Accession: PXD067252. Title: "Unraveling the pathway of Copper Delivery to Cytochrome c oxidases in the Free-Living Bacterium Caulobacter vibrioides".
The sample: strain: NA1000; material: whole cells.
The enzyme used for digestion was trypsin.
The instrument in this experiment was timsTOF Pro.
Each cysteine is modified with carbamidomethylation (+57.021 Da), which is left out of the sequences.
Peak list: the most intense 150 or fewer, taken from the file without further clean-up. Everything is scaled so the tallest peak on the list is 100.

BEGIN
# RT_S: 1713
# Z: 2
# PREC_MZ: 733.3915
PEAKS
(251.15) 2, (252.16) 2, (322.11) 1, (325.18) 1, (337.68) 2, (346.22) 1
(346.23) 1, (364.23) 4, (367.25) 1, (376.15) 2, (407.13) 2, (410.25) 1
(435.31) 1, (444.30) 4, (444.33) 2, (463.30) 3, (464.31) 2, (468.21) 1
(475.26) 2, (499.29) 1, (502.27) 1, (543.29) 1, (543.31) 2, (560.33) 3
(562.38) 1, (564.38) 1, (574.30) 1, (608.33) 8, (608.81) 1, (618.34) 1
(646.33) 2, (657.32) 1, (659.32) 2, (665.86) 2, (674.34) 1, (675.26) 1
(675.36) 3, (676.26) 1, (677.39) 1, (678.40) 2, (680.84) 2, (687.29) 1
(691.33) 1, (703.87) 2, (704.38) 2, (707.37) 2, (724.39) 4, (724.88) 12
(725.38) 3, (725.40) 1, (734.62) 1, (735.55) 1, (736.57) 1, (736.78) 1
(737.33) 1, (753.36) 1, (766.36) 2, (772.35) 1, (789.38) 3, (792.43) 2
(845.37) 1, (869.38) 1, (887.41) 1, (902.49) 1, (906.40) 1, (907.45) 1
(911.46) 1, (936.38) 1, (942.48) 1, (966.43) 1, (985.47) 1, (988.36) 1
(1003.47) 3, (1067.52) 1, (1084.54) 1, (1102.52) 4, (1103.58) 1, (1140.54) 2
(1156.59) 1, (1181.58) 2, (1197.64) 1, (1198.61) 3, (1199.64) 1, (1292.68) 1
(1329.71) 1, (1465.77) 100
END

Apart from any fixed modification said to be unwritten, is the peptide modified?
None.

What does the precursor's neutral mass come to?
Result 1464.768 Da; calc: (m/z − 1.00728) × 2.

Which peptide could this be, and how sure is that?
  HLLVVDDDDRLR (0.99)

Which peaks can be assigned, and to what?
251.15 is b2, 346.22 is b3-H2O, 364.23 is b3, 435.31 is a4, 444.30 is y3, 463.30 is b4, 562.38 is b5, 608.33 is y10^2, 646.33 is b11^2, 657.32 is y5-NH3, 677.39 is b6, 724.39 is parent-H2O^2, 724.88 is parent-NH3^2, 772.35 is y6-NH3, 789.38 is y6, 792.43 is b7, 907.45 is b8, 985.47 is y8-H2O, 1003.47 is y8, 1084.54 is y9-H2O, 1102.52 is y9, 1197.64 is y10-H2O, 1198.61 is y10-NH3, 1465.77 is parent

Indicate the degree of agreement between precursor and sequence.
Referenced to the computed m/z of 733.3915, the error is 0.0 ppm.